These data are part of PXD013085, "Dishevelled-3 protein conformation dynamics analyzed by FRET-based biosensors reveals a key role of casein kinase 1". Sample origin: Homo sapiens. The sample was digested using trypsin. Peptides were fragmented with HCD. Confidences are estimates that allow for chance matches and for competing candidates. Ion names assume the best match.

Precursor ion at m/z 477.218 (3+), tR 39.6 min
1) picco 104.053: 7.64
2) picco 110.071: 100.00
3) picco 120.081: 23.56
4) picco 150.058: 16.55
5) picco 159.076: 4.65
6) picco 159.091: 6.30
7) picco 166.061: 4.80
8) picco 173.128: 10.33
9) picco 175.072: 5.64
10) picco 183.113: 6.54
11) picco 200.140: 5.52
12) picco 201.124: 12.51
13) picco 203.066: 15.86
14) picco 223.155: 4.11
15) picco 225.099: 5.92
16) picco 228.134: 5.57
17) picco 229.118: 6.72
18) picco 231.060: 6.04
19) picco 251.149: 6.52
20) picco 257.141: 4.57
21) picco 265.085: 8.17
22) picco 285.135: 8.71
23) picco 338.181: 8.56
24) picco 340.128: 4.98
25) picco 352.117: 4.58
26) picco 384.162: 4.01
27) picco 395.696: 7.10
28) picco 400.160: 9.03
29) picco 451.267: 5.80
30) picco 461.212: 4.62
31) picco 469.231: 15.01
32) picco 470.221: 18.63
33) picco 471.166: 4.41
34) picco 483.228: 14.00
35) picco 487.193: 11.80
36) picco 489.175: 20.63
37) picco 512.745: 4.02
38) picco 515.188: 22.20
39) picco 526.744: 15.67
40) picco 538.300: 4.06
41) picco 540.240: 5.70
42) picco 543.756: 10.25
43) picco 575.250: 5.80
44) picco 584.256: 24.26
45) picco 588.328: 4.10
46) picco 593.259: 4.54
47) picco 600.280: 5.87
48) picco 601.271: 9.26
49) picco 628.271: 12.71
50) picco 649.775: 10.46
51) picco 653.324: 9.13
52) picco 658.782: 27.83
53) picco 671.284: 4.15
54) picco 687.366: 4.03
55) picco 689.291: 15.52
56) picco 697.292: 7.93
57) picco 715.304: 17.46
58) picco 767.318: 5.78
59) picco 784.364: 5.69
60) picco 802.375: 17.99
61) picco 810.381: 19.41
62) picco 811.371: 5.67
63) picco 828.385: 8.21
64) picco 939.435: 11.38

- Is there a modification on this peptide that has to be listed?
  None.

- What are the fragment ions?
  110.071 (imm(H)), 658.782 (y11++), 120.081 (imm(F)), 515.188 (DDFH internal), 489.175 (y4+), 810.381 (b7-H2O+), 470.221 (y8++), 802.375 (y7+), 150.058 (y1+), 203.066 (SD internal), 689.291 (y6+), 628.271 (b5+), 201.124 (a2+), 939.435 (y8+), 649.775 (y11-H2O++), 543.756 (y9++), 601.271 (y10++), 400.160 (DFH internal), 285.135 (FH internal), 338.181 (HLS internal), 828.385 (b7+), 265.085 (y2+), 104.053 (imm(M)), 229.118 (b2+), 251.149 (HL internal), 231.060 (DD internal), 225.099 (HS internal), 600.280 (a5+), 451.267 (HLSI internal), 784.364 (y7-H2O+), 175.072 (SD-CO internal), 461.212 (y8-H2O++), 352.117 (y3+), 257.141 (FH-CO internal), 471.166 (y4-H2O+), 671.284 (y6-H2O+), 223.155 (HL-CO internal)

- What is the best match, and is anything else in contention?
  LDDFHLSIHSDM
Reliability: 0.99

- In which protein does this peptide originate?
  Segment polarity protein dishevelled homolog DVL-3 (DVL3, Q92997), residues 401 to 412.

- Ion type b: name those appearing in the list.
  b2, b5 and b7.

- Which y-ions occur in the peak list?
  y1, y2, y3, y4, y6, y7, y8, y9, y10 and y11.